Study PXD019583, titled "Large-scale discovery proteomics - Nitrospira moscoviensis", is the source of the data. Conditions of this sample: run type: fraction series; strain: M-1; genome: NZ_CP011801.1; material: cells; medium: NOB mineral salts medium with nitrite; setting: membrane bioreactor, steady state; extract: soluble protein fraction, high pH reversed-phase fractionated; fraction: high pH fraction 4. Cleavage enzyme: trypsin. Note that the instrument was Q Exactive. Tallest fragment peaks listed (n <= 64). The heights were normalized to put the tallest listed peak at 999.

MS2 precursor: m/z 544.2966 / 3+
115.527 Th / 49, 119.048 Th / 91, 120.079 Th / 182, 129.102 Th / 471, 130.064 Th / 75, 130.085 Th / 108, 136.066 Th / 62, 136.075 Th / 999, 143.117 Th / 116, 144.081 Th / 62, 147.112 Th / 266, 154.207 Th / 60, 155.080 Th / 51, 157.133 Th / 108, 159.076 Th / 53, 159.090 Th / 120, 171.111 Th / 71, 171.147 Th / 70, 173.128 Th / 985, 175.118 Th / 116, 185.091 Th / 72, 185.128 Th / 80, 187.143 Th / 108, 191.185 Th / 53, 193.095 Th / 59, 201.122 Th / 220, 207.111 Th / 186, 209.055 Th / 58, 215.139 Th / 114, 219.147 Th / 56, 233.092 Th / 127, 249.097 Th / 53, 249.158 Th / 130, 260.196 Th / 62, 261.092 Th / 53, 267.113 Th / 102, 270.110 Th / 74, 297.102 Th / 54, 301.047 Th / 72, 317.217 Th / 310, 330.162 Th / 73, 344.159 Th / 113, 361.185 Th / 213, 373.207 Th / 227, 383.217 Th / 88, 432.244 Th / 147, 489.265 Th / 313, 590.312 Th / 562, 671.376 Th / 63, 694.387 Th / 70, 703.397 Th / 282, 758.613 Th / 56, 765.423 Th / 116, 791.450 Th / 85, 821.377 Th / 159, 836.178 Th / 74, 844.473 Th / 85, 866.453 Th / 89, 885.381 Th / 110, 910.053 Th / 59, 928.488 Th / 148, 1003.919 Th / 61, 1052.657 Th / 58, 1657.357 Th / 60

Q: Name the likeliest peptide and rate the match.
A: KHEVTVAYITGN[+0.9840]GLK
Probability: 0.99
Lower-ranked matches: none

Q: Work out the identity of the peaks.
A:
y1-18: 129.102
y1-17: 130.085
imm(Y): 136.075
y1: 147.112
y2: 260.196
y3: 317.217
b7^2: 383.217
y4: 432.244
y5: 489.265
y6: 590.312
b6: 694.387
y7: 703.397
b7: 765.423
y8: 866.453
b8: 928.488

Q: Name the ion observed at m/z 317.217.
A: The signal at m/z 317.217 is annotated y3: the last 3 residues (GLK), charge 1+.

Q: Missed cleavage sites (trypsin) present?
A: 1 (after K1).

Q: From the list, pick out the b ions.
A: b6, b7 and b8.

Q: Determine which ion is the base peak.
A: The ion observed at m/z 136.075 is imm(Y). It represents the immonium ion of tyrosine.